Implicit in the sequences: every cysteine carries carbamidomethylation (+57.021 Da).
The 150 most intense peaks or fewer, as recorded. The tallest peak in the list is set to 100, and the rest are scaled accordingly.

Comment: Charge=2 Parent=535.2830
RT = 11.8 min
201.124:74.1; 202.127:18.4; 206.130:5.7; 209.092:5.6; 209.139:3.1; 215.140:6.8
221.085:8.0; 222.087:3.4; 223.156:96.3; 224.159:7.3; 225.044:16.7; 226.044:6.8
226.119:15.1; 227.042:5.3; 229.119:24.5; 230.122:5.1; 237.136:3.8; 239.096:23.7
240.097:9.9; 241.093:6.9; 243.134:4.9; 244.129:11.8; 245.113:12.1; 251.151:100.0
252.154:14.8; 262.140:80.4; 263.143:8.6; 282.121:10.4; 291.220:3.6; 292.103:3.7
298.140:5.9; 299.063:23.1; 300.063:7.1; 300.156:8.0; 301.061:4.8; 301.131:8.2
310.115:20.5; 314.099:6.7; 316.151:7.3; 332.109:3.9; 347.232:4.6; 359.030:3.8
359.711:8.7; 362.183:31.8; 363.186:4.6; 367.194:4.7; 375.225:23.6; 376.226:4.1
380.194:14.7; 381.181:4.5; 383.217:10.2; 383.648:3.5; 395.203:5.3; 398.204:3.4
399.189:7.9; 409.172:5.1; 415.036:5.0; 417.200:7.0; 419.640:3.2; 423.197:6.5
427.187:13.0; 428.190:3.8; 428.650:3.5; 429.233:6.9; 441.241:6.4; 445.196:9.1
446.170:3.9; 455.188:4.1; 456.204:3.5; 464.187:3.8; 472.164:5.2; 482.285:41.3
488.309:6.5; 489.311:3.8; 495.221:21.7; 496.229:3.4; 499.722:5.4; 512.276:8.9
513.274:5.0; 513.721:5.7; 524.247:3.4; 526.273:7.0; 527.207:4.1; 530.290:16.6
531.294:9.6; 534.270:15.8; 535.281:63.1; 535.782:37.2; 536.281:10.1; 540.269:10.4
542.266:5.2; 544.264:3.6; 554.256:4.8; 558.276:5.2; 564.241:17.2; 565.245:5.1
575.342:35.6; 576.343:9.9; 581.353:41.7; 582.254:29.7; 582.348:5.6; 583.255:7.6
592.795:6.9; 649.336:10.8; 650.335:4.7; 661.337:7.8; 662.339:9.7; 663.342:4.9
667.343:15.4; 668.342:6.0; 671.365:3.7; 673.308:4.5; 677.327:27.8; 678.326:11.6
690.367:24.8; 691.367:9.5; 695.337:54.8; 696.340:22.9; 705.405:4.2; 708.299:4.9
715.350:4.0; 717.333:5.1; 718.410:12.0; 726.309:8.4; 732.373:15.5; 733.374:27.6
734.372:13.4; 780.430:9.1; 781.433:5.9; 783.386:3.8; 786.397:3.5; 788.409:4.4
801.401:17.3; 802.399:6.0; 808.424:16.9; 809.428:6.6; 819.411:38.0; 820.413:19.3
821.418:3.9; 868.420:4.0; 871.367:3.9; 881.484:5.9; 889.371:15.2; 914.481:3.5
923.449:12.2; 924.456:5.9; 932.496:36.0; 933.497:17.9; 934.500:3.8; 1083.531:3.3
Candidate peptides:
1. HLEDSLIDK, secure
Molecular formula: C46H76N12O17; Theoretical neutral mass: 1068.5451 Da; Matched intensity: 63%; Backbone bonds with an ion: 8 of 8; Organism: Galleria mellonella; Neutral mass: 1068.551 Da; Order not fixed by the main ion series: none
Identified fragments: internal SL 201.124, internal SL isotope 202.127, internal LE-CO 215.140, a2 223.156, a2 isotope 224.159, internal ID 229.119, internal ID isotope 230.122, internal LE 243.134, y2-H2O 244.129, y2-NH3 245.113, b2 251.151, b2 isotope 252.154, y2 262.140, y2 isotope 263.143, internal DSL-H2O 298.140, internal EDS-H2O 314.099, internal DSL 316.151, internal EDS 332.109, b3-H2O 362.183, b3-H2O isotope 363.186, y3 375.225, y3 isotope 376.226, b3 380.194, internal DSLI 429.233, internal LEDS 445.196, y4 488.309, y4 isotope 489.311, b4 495.221, b4 isotope 496.229, prec-H2O^2 526.273, prec^2 535.281, prec^2 isotope 535.782, prec^2 2nd isotope 536.281, a5 554.256, b5-H2O 564.241, b5-H2O isotope 565.245, y5 575.342, y5 isotope 576.343, b5 582.254, b5 isotope 583.255, a6 667.343, a6 isotope 668.342, b6-H2O 677.327, b6-H2O isotope 678.326, y6 690.367, y6 isotope 691.367, b6 695.337, b6 isotope 696.340, a7 780.430, a7 isotope 781.433, y7-H2O 801.401, y7-H2O isotope 802.399, b7 808.424, b7 isotope 809.428, y7 819.411, y7 isotope 820.413, y7 2nd isotope 821.418, y8-H2O 914.481, b8 923.449, b8 isotope 924.456, y8 932.496, y8 isotope 933.497, y8 2nd isotope 934.500

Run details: The sample originates from Galleria mellonella. Experimental condition: material: saliva; time: larva; medium: beeswax. Proteolysis was carried out with trypsin. Spectra were acquired on Q Exactive HF.